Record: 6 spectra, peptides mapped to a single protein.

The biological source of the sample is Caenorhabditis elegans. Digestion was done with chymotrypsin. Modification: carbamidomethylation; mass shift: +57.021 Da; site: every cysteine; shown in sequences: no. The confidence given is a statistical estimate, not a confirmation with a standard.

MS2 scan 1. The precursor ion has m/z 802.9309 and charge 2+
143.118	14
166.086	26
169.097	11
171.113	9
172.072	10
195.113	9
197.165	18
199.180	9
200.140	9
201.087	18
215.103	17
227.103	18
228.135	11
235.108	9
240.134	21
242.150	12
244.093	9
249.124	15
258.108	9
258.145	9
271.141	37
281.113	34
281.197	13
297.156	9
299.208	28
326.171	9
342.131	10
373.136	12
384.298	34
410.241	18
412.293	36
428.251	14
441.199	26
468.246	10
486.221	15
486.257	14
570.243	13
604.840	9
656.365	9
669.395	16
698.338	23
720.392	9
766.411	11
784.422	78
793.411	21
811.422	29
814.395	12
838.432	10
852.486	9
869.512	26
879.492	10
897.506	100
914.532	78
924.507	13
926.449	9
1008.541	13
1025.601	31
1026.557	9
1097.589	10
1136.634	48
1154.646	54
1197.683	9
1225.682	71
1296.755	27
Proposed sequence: KGLIQEDLKEAVDF (secure)
Peak identities:
y1 166.09
y2 281.11
b3 299.21
b4 412.29
b6 669.40
b7 784.42
b8 897.51
b9 1025.60
b10 1154.65
b11 1225.68
b13++ 720.39
b2-NH3 169.10
b3-H2O 281.20
b7-H2O 766.41
b8-H2O 879.49
b10-H2O 1136.63
a4 384.30
a8 869.51
a11 1197.68
internal-GL-CO 143.12
internal-GL 171.11
internal-EA 201.09
internal-VD 215.10
internal-KE-H2O 240.13
internal-IQ 242.15
internal-QE 258.11
internal-KE 258.15
internal-QED 373.14
internal-KEAV 428.25
internal-IQED 486.22
internal-EDLK 486.26

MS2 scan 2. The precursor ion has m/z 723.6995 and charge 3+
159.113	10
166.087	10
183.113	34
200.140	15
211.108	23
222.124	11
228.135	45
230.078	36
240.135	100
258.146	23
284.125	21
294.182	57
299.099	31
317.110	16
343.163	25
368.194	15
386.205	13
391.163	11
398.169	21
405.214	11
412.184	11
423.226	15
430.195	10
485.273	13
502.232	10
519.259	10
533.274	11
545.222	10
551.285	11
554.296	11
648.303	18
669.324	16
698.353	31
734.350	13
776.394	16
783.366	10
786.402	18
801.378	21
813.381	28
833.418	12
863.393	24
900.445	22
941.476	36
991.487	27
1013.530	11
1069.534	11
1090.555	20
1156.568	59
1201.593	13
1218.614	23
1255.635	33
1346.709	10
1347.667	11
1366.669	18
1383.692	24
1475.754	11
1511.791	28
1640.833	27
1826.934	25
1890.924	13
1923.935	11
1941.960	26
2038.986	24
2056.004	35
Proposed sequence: INDSVEKQVSQKDFQEKF (secure)
Peak identities:
y1 166.09
y2 294.18
y3 423.23
y4 551.29
y5 698.35
y6 813.38
y7 941.48
y8 1069.53
y9 1156.57
y10 1255.64
y11 1383.69
y12 1511.79
y13 1640.83
y15 1826.93
y16 1941.96
y17 2056.00
b2 228.14
b3 343.16
b4 430.20
b7 786.40
b9 1013.53
y3-H2O 405.21
y4-H2O 533.27
y11-NH3 1366.67
y16-H2O 1923.94
y17-NH3 2038.99
b2-NH3 211.11
b4-H2O 412.18
a2 200.14
internal-ND 230.08
internal-EK-H2O 240.14
internal-EK 258.15
internal-NDS-H2O 299.10
internal-NDS 317.11
internal-EKQ-H2O 368.19
internal-EKQ 386.21
internal-DFQ 391.16
internal-VEKQ 485.27
internal-QKDF 519.26

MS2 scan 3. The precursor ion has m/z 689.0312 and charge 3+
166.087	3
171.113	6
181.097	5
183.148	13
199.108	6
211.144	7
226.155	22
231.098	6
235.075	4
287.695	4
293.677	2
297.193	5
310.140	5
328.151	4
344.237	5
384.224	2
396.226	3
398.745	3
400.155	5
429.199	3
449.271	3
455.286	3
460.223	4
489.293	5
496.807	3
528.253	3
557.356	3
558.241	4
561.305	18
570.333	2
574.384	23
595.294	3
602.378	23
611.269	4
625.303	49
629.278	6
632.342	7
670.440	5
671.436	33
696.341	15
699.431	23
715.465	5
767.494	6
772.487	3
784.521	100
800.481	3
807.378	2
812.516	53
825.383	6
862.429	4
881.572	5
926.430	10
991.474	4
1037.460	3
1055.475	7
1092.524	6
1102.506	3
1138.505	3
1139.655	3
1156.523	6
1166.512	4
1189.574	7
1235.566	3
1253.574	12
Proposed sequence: RFKGIPLPTETEAPKSM(ox)F (secure)
Peak identities:
y1 166.09
y3 400.16
y4 528.25
y5 625.30
y6 696.34
y7 825.38
y8 926.43
y9 1055.48
y10 1156.52
y11 1253.57
b4 489.29
b5 602.38
b6 699.43
b7 812.52
b8++ 455.29
b10 1139.66
b10++ 570.33
y5-CH4SO 561.31
y6-CH4SO 632.34
y7-H2O 807.38
y8-CH4SO 862.43
y9-CH4SO 991.47
y9-H2O 1037.46
y10-CH4SO 1092.52
y10-H2O 1138.51
y11-CH4SO 1189.57
y11-H2O 1235.57
b9-H2O++ 496.81
a5 574.38
a6 671.44
a7 784.52
internal-APK 297.19
internal-PTE-H2O 310.14
internal-PTE 328.15
internal-APKS 384.22
internal-PTET 429.20
internal-PKSM(ox) 460.22
internal-PTETE 558.24
internal-PTETEA 629.28

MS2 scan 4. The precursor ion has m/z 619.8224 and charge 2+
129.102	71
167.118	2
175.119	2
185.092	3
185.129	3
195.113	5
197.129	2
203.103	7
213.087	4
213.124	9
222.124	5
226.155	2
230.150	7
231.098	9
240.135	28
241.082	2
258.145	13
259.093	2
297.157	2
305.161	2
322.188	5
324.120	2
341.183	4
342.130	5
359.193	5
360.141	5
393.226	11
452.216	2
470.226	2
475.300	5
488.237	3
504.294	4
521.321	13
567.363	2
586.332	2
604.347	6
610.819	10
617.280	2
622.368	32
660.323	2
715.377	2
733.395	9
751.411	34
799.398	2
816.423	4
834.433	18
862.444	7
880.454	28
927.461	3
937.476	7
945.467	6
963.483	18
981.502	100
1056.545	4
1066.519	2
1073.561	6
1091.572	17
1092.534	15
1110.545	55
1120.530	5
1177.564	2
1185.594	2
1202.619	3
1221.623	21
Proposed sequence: KETEETKARF (secure)
Peak identities:
y2 322.19
y3 393.23
y4 521.32
y5 622.37
y6 751.41
y7 880.45
y8 981.50
y9 1110.55
b2 258.15
b3 359.19
b4 488.24
b5 617.28
b9 1073.56
y2-NH3 305.16
y4-NH3 504.29
y6-H2O 733.40
y7-H2O 862.44
y8-H2O 963.48
y9-H2O 1092.53
b2-H2O 240.14
b3-H2O 341.18
b4-H2O 470.23
a2 230.15
precursor-H2O++ 610.82
internal-ET-CO 203.10
internal-ET-H2O 213.09
internal-ET 231.10
internal-EE-H2O 241.08
internal-EE 259.09
internal-ETE-H2O 342.13
internal-ETE 360.14

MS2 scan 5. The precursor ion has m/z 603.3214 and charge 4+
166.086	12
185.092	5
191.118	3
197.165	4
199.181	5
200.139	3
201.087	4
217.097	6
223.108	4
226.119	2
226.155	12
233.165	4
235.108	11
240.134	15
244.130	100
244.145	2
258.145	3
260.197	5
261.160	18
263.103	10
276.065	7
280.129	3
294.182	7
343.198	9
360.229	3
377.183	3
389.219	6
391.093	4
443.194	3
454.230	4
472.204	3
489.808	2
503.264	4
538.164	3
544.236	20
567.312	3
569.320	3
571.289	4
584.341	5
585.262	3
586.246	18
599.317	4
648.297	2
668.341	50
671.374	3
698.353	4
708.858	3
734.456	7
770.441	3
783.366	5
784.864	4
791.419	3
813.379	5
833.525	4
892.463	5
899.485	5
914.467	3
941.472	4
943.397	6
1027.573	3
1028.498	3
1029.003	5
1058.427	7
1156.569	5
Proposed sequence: KLINDSVEKQVSQKDFQEKF (secure)
Peak identities:
y1 166.09
y2 294.18
y5 698.35
y6 813.38
y7 941.47
y9 1156.57
y17++ 1028.50
b5 584.34
b6 671.37
b7 770.44
b8 899.49
b9 1027.57
b9+++ 343.20
b4-H2O++ 226.16
b5-NH3 567.31
b10-H2O++ 569.32
y17++ isotope 1029.00

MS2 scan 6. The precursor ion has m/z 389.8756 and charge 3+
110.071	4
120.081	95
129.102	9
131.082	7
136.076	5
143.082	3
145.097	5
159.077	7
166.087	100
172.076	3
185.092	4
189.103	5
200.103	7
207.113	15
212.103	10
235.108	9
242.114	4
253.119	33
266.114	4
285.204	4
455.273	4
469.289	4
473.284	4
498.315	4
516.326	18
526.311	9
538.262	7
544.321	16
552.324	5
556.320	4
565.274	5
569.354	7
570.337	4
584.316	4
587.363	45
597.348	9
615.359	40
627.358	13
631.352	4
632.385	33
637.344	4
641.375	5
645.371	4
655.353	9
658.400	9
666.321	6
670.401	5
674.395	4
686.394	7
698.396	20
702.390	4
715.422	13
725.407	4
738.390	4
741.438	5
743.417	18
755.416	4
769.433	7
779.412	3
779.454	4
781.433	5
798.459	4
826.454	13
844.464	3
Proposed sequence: RKTSAAQTASF (secure)
Peak identities:
y1 166.09
y2 253.12
b2 285.20
b4 473.28
b5 544.32
b6 615.36
b7 743.42
b8 844.46
y2-H2O 235.11
b4-H2O 455.27
b5-H2O 526.31
b6-H2O 597.35
b7-H2O 725.41
b8-H2O 826.45
a5 516.33
a6 587.36
a7 715.42
internal-SA-CO 131.08
internal-AA 143.08
internal-SA 159.08
internal-AQ 200.10
immonium F 120.08

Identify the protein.
ATP synthase F(0) complex subunit B1, mitochondrial (asb-1, Q20053).

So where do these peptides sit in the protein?
RFKGIPLPTETEAPKSMF (45-62), KGLIQEDLKEAVDF (187-200), RKTSAAQTASF (201-211), KETEETKARF (253-262), KLINDSVEKQVSQKDFQEKF (269-288), INDSVEKQVSQKDFQEKF (271-288).

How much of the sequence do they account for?
They account for 73 of the protein's 301 residues (24%).